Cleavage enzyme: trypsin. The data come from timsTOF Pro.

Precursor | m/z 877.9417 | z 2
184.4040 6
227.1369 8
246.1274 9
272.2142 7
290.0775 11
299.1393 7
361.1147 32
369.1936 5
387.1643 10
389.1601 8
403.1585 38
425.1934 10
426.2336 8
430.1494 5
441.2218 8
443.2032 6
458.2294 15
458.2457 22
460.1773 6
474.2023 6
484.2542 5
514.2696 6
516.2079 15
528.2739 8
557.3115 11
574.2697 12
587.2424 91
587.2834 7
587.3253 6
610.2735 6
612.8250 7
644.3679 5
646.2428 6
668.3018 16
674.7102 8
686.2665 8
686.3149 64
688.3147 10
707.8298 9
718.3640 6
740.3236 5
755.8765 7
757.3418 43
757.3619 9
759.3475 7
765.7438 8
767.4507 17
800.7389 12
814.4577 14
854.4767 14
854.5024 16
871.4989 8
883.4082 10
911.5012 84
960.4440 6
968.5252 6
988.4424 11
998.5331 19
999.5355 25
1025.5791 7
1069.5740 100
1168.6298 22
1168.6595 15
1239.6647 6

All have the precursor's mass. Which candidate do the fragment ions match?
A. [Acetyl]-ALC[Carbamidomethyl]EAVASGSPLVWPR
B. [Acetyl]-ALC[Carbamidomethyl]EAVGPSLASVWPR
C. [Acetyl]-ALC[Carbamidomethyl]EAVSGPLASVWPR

The peptide is [Acetyl]-ALC[Carbamidomethyl]EAVASGSPLVWPR (A).

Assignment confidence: very strong, 99%
Matched peaks:
  227.1369 b2
  290.0775 internal C[Carbamidomethyl]E
  361.1147 internal C[Carbamidomethyl]EA
  387.1643 b3
  403.1585 internal LC[Carbamidomethyl]E
  441.2218 y3-NH3
  458.2457 y3
  516.2079 b4
  557.3115 y4
  587.2424 b5
  668.3018 b6-H2O
  686.3149 b6
  755.8765 y14-H2O++
  757.3619 b7
  767.4507 y6
  854.4767 y7
  883.4082 b9-H2O
  911.5012 y8
  988.4424 b10
  998.5331 y9
  1069.5740 y10
  1168.6595 y11
  1239.6647 y12